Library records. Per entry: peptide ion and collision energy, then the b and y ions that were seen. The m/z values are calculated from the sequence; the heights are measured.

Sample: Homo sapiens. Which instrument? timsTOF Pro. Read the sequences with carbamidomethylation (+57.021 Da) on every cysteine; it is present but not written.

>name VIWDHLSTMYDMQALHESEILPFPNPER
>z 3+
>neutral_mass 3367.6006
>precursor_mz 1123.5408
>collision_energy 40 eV
(514.2660, 52) b4
(515.2573, 37) y4
(612.3100, 17) y5
(651.3250, 38) b5
(764.4090, 40) b6
(782.8914, 50) y13++
(810.8629, 65) b13++
(839.4334, 50) y14++
(851.4410, 36) b7
(856.4312, 48) y7
(902.9235, 36) b15++
(952.4887, 7) b8
(969.5153, 26) y8
(1004.5015, 32) y17++
(1035.9742, 100) b17++
(1083.5292, 23) b9
(1143.5466, 43) y19++
(1200.5536, 16) b20++
(1298.6740, 38) y11
(1564.7754, 38) y13

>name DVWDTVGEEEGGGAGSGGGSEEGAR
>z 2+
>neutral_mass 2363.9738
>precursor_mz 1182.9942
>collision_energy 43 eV
(303.1775, 8) y3
(401.1819, 71) b3
(432.2201, 100) y4
(516.2089, 73) b4
(561.2627, 48) y5
(617.2566, 65) b5
(705.3162, 49) y7
(716.3250, 78) b6
(762.3376, 58) y8
(773.3464, 63) b7
(819.3591, 85) y9
(902.3890, 60) b8
(906.3912, 50) y10
(963.4126, 61) y11
(1031.4316, 81) b9
(1034.4497, 10) y12
(1091.4712, 71) y13
(1148.4927, 41) y14
(1160.4742, 45) b10
(1205.5142, 55) y15
(1334.5568, 11) y16
(1402.5757, 42) b14
(1459.5972, 37) b15
(1463.5994, 9) y17
(1649.6633, 20) y19

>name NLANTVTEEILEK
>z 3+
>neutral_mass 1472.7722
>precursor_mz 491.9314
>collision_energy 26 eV
(276.1554, 74) y2
(299.1714, 49) b3
(389.2395, 33) y3
(413.2143, 5) b4
(502.3235, 28) y4
(514.2620, 45) b5
(631.3661, 42) y5
(760.4087, 42) y6
(861.4564, 100) y7

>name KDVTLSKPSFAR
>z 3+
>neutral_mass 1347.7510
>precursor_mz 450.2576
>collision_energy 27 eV
(244.1292, 28) b2
(246.1561, 24) y2
(289.1583, 35) y5++
(343.1976, 14) b3
(393.2245, 13) y3
(444.2453, 22) b4
(480.2565, 47) y4
(503.7876, 34) y9++
(557.3293, 18) b5
(577.3093, 100) y5
(610.8353, 50) y11++
(644.3614, 7) b6
(705.4042, 29) y6
(772.4564, 17) b7
(792.4363, 27) y7
(905.5203, 17) y8
(1006.5680, 14) y9

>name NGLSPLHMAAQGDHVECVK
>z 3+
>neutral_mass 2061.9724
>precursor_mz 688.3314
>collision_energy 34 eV
(268.1309, 52) y4++
(372.1878, 62) b4
(386.1945, 100) y6++
(472.2188, 16) y8++
(496.7527, 15) b10++
(535.2545, 55) y4
(536.2480, 49) y9++
(571.7666, 48) y10++
(607.2852, 76) y11++
(634.3229, 22) y5
(771.3818, 44) y6
(846.4033, 65) y15++
(889.9193, 60) y16++
(921.4611, 45) b9
(943.4302, 54) y8
(958.9407, 43) b18++
(974.9720, 61) y18++
(992.4982, 40) b10
(1142.5259, 24) y10

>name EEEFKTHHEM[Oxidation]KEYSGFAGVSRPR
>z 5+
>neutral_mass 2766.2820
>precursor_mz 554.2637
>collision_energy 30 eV
(258.1561, 12) y4++
(307.6903, 49) y5++
(332.1529, 40) b5++
(336.2010, 87) y6++
(371.7196, 75) y7++
(428.2728, 17) y3
(445.2538, 78) y8++
(473.7645, 51) y9++
(515.3049, 60) y4
(517.2805, 100) y10++
(598.8122, 76) y11++
(614.3733, 24) y5
(657.7746, 41) b10++
(663.2985, 36) b5
(663.3335, 90) y12++
(671.3947, 29) y6
(727.3810, 30) y13++
(742.4318, 29) y7

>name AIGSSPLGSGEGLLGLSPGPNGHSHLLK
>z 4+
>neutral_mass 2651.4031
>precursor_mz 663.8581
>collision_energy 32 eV
(260.1969, 30) y2
(416.2140, 28) b5
(501.7776, 4) y9++
(510.3398, 19) y4
(513.2667, 9) b6
(530.2883, 33) y10++
(578.8147, 86) y11++
(597.3719, 37) y5
(622.3307, 46) y12++
(626.3508, 18) b7
(678.8727, 22) y13++
(683.3723, 13) b8
(707.3835, 100) y14++
(763.9255, 34) y15++
(770.4043, 14) b9
(791.4523, 21) y7
(827.4258, 19) b10
(848.9783, 44) y17++
(905.4952, 27) y8
(913.4996, 45) y18++
(942.0103, 34) y19++
(956.4683, 22) b11
(985.5264, 28) y20++
(1002.5479, 18) y9
(1013.4898, 38) b12
(1059.5695, 28) y10
(1126.5739, 21) b13
(1156.6222, 27) y11
(1162.6215, 41) y24++
(1243.6542, 15) y12
(1296.6794, 16) b15

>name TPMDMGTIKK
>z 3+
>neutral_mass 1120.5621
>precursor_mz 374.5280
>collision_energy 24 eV
(275.2078, 57) y2
(445.1751, 66) b4
(489.3395, 48) y4
(510.7645, 100) y9++
(546.3610, 77) y5
(677.4015, 70) y6
(792.4284, 45) y7
(923.4689, 18) y8

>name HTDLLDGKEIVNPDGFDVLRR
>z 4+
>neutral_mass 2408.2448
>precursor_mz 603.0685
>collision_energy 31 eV
(354.1408, 31) b3
(431.7483, 100) y7++
(467.2249, 26) b4
(505.2511, 34) b9++
(537.7881, 34) y9++
(561.7931, 33) b10++
(594.8096, 33) y10++
(611.3273, 24) b11++
(644.3439, 38) y11++
(695.3359, 47) b6
(700.8859, 38) y12++
(765.4072, 37) y13++
(880.4523, 30) b8
(915.4789, 44) y16++

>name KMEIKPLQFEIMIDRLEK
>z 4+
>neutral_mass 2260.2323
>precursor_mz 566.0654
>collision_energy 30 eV
(364.2122, 49) b6++
(389.1853, 27) b3
(389.2395, 56) y3
(452.7497, 66) y7++
(484.7835, 66) b8++
(502.2694, 40) b4
(509.2917, 57) y8++
(545.3406, 100) y4
(622.8390, 27) b10++
(630.3643, 31) b5
(647.3472, 53) y10++
(660.3675, 38) y5
(679.3810, 32) b11++
(727.4171, 28) b6
(767.9185, 40) y12++
(773.4516, 85) y6
(816.4449, 57) y13++
(840.5012, 31) b7
(880.4924, 64) y14++
(904.4921, 40) y7
(937.0344, 34) y15++
(1017.5761, 14) y8
(1146.6188, 11) y9

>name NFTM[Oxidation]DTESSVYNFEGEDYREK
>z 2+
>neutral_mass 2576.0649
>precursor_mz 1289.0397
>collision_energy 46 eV
(595.3198, 62) y4
(710.3468, 65) y5
(726.2763, 40) b6
(896.4108, 18) y7
(942.3510, 36) b8
(1025.4534, 100) y8
(1286.5648, 67) y10
(1291.5148, 21) b11

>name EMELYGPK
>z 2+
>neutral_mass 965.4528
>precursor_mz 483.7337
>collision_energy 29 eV
(244.1656, 29) y2
(301.1870, 80) y3
(464.2504, 100) y4
(577.3344, 69) y5
(706.3770, 71) y6
(837.4175, 23) y7